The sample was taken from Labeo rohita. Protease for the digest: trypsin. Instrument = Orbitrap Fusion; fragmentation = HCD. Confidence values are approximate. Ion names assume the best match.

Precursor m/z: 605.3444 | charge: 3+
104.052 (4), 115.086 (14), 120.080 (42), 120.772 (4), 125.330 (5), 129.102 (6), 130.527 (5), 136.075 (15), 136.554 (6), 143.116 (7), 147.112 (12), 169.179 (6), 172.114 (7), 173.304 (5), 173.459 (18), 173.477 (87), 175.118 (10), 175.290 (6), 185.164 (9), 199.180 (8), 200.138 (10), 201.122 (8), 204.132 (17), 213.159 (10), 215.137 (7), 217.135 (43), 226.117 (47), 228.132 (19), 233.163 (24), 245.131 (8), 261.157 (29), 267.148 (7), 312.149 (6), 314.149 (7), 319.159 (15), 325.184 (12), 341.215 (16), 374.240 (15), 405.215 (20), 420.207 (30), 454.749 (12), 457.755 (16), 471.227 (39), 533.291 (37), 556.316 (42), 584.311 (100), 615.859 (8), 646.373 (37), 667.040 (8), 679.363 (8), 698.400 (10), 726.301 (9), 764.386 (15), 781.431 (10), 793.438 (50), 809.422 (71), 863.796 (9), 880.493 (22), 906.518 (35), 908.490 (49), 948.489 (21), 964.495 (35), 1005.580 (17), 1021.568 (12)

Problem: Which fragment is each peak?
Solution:
| m/z | ion |
|---|---|
| 147.112 | y1 |
| 204.132 | y2 |
| 319.159 | y3 |
| 420.207 | y4 |
| 533.291 | y5 |
| 267.148 | y5 2+ |
| 646.373 | y6 |
| 793.438 | y7 |
| 906.518 | y8 |
| 1005.580 | y9 |
| 615.859 | y11 2+ |
| 471.227 | b4 |
| 584.311 | b5 |
| 809.422 | b7 |
| 405.215 | b7 2+ |
| 908.490 | b8 |
| 454.749 | b8 2+ |
| 1021.568 | b9 |
| 129.102 | y1-H2O |
| 556.316 | a5 |
| 781.431 | a7 |
| 880.493 | a8 |
| 185.164 | internal-VL-CO |
| 200.138 | internal-NI-CO |
| 213.159 | internal-VL |
| 215.137 | internal-IT |
| 226.117 | internal-PQ |
| 228.132 | internal-NI |
| 233.163 | internal-LF-CO |
| 261.157 | internal-LF |
| 325.184 | internal-NIP |
| 341.215 | internal-QVL |
| 374.240 | internal-LFL |
| 120.080 | Imm-F |

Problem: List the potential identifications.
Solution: RAENIPQVLFLITDGK (99%)

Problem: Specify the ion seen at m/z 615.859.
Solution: The identity of the m/z 615.859 peak is y11 2+: the last 11 residues (PQVLFLITDGK), charge 2+.

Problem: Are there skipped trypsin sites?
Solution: 1 skipped, after R1.

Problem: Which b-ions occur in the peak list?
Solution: b4, b5, b7, b8 and b9.

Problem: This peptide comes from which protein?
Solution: Collagen alpha-6(VI) chain-like protein (ROHU_035255, A0A498LQS3), residues 1264 to 1279.